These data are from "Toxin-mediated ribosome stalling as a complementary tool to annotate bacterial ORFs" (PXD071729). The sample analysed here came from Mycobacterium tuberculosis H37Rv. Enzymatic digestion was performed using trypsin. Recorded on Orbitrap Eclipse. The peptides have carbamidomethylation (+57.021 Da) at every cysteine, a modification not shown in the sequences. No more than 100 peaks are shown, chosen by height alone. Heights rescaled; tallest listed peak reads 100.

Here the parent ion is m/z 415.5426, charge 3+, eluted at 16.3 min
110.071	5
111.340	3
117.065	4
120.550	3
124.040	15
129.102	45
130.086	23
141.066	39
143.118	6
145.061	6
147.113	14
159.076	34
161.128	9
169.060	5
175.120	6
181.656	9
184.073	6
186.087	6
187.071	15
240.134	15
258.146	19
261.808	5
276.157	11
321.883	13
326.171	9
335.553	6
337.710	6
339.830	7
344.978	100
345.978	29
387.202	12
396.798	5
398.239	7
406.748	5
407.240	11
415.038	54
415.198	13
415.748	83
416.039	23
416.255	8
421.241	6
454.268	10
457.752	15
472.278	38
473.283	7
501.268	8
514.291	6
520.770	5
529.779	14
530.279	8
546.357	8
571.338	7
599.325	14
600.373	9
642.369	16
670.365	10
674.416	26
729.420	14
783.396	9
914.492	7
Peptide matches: {"GEGSGQEKPVEK": "99%"}
PTMs: none
Formula: C51H85N15O21
Monoisotopic mass: 1243.6044 Da
Share of listed intensity explained: 33%
Backbone bonds with an ion: 8 of 11
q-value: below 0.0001
Species: Mycobacterium tuberculosis
Order not shown by the fragments: G1-E2, G5-Q6, P9-V10
Peak labels: 147.113 y1, 276.157 y2, 472.278 y4, 600.373 y5, 729.420 y6, 914.492 y8, 457.752 y8²⁺, 501.268 y9²⁺, 529.779 y10²⁺, 187.071 b2, 129.102 y1-H2O, 130.086 y1-NH3, 258.146 y2-H2O, 454.268 y4-H2O, 520.770 y10-H2O²⁺, 169.060 b2-H2O, 159.076 a2, 326.171 int(PVE), 473.283 y4 M+1, 530.279 y10²⁺ M+1